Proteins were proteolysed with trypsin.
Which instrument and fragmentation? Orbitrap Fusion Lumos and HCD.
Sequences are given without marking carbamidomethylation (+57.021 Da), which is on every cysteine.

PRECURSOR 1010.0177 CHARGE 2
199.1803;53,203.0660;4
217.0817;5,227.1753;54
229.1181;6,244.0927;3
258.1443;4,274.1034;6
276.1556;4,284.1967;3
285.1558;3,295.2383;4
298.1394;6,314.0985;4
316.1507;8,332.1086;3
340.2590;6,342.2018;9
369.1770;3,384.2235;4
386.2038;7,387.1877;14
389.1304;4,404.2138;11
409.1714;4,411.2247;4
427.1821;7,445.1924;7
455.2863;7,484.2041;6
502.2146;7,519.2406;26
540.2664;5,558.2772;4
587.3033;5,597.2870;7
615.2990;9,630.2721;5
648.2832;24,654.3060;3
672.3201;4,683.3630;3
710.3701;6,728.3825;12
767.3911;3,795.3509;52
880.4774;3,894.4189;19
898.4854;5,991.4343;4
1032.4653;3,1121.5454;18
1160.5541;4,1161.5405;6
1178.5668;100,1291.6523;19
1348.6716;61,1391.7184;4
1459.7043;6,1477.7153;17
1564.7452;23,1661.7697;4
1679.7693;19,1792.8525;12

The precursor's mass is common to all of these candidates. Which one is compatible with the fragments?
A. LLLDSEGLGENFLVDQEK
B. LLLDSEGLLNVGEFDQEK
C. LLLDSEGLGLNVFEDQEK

C fits best. b and y ions with a match: 16 for A, 15 for B and 19 for C.

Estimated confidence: confident, 99%
Marked peaks: 199.1803 -> a2, 203.0660 -> DS internal, 217.0817 -> SE internal, 227.1753 -> b2, 229.1181 -> LD internal, 244.0927 -> DQ internal, 258.1443 -> y2-H2O, 274.1034 -> SEG internal, 276.1556 -> y2, 284.1967 -> LGL internal, 285.1558 -> GLN internal, 298.1394 -> LDS-H2O internal, 314.0985 -> DSE-H2O internal, 316.1507 -> LDS internal, 332.1086 -> DSE internal, 340.2590 -> b3, 342.2018 -> LLD internal, 384.2235 -> GLNV internal, 386.2038 -> y3-H2O, 387.1877 -> y3-NH3, 389.1304 -> DSEG internal, 404.2138 -> y3, 445.1924 -> LDSE internal, 455.2863 -> b4, 502.2146 -> y4-NH3, 519.2406 -> y4, 630.2721 -> y5-H2O, 648.2832 -> y5, 710.3701 -> b7-H2O, 728.3825 -> b7, 795.3509 -> y6, 880.4774 -> b9-H2O, 894.4189 -> y7, 898.4854 -> b9, 991.4343 -> y8-NH3, 1121.5454 -> y9, 1160.5541 -> y10-H2O, 1161.5405 -> y10-NH3, 1178.5668 -> y10, 1291.6523 -> y11, 1348.6716 -> y12, 1459.7043 -> y13-H2O, 1477.7153 -> y13, 1564.7452 -> y14, 1661.7697 -> y15-H2O, 1679.7693 -> y15, 1792.8525 -> y16